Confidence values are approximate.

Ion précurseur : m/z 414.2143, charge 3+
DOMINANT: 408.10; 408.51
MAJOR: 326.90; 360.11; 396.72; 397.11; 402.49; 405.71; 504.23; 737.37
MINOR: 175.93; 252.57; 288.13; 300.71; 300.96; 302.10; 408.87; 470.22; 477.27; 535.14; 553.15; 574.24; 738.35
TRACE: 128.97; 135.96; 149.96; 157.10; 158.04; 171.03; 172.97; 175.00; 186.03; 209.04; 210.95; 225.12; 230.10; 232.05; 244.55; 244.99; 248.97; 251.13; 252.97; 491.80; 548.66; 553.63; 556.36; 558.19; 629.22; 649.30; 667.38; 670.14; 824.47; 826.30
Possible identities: {"KGSTVTYSGGARG": "very strong"}
Elemental formula: C51H85N17O19 | Monoisotopic mass: 1239.6208 Da | Bonds covered: 6 of 12 | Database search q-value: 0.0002 | Stretches of unproven order: K1-G2, S3-T6, G10-A11, R12-G13
Fragment matches: 186.03 b2; 232.05 y2; 252.57 y6(2+); 360.11 y4; 408.10 precursor-18(3+); 504.23 y6; 574.24 b6; 737.37 b7; 738.35 b7 iso1; 824.47 b8

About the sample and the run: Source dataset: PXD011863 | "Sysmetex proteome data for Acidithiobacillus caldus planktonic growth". organism=Acidithiobacillus caldus. Sample conditions: material: planktonic cells. The peptides come from proteins digested with trypsin. Run on LTQ Orbitrap Elite. MS2 resolution: low (0.5 m/z tolerance).